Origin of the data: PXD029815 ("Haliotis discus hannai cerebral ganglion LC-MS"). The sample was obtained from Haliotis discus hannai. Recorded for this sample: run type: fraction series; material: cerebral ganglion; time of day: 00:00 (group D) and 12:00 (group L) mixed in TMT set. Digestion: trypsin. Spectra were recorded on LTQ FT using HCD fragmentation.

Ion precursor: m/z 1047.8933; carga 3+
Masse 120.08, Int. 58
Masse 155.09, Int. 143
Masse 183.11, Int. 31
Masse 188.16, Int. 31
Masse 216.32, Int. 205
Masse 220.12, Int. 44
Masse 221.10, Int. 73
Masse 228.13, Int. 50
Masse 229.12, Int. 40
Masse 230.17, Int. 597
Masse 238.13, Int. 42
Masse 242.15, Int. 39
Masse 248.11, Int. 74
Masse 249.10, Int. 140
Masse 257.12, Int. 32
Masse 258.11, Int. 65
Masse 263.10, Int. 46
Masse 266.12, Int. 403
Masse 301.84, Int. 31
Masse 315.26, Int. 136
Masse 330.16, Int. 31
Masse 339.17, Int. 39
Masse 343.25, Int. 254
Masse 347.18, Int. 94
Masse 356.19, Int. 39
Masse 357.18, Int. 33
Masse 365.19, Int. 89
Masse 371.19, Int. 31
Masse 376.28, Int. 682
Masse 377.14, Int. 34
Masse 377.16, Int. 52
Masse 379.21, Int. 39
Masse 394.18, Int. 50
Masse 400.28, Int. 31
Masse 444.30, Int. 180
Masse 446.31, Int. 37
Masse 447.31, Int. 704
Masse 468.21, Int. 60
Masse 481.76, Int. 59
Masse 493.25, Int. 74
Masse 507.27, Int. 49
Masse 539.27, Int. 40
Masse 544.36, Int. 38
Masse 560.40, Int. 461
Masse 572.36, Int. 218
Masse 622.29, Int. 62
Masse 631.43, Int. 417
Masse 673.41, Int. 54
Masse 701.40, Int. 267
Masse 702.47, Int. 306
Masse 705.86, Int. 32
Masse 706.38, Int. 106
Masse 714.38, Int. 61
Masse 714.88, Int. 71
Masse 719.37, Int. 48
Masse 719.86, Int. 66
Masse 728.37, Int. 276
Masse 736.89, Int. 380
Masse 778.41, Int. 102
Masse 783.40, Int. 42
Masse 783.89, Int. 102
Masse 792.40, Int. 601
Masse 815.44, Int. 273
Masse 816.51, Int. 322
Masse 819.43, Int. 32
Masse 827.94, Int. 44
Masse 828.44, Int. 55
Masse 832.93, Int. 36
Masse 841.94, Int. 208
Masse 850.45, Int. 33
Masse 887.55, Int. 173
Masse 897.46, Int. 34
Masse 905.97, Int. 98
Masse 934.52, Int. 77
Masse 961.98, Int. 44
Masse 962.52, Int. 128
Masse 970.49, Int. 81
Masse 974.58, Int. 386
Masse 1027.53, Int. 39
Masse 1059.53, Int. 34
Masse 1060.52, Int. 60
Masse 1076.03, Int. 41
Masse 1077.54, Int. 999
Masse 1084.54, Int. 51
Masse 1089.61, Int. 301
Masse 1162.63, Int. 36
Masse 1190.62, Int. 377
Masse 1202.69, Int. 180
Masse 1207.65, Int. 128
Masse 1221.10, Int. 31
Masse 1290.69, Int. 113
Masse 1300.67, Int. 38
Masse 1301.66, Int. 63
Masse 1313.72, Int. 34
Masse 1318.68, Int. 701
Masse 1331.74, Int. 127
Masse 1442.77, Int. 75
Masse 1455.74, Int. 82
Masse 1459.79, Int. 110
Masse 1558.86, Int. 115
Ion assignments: 1077.54 b7, 447.31 y2, 1318.68 b9, 376.28 y1, 792.40 b11++, 230.17 whole tag, 560.40 y3, 631.43 y4, 266.12 int. QH, 974.58 y8, 1190.62 b8, 816.51 y6, 702.47 y5, 1089.61 y9, 728.37 b10++, 815.44 b5, 701.40 b4, 343.25 b1, 572.36 b3, 841.94 b12++, 444.30 b2, 1202.69 y10, 887.55 y7, 315.26 a1, 962.52 b6, 1331.74 y11, 1558.86 y13, 1290.69 a9, 1459.79 y12, 783.89 b11-NH3++, 905.97 b13++, 365.19 int. HQV, 1455.74 b10, 970.49 b14++, 934.52 a6, 1442.77 y12-NH3, 493.25 int. QHQV, 719.86 b10-NH3++, 258.11 int. QE, 1301.66 b9-NH3, 1060.52 b7-NH3, 120.08 F immonium, 673.41 a4, 1084.54 b16++, 394.18 int. QHQ, 228.13 int. QV, 507.27 int. LQHQ, 719.37 b10-H2O++, 263.10 int. FD, 961.98 b14-NH3++, 238.13 int. QH-CO, 783.40 b11-H2O++, 1076.03 b16-NH3++, 229.12 int. DL, 379.21 int. LQH, 242.15 int. LQ, 356.19 int. QVQ, 544.36 a3, 1300.67 b9-H2O, 1162.63 a8, 832.93 b12-H2O++, 1059.53 b7-H2O, 377.14 int. NFD, 897.46 b13-NH3++, 1313.72 y11-H2O, 357.18 int. DLQ, 257.12 int. ANA, 371.19 int. QEL
Peptide: (tmt)-LTQENFDLQHQVQELDSANAALAK(tmt) (99%)
Calculated mass: 3140.6508 Da
Precursor mass error: +2.3 ppm
Share of listed intensity explained: 83%
Cleavages seen: 23 of 23
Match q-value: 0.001
From protein: Paramyosin (A0A286QYA2)
Position in protein: 202-225
Precursor neutral mass: 3140.658 Da
Stretches of unproven order: none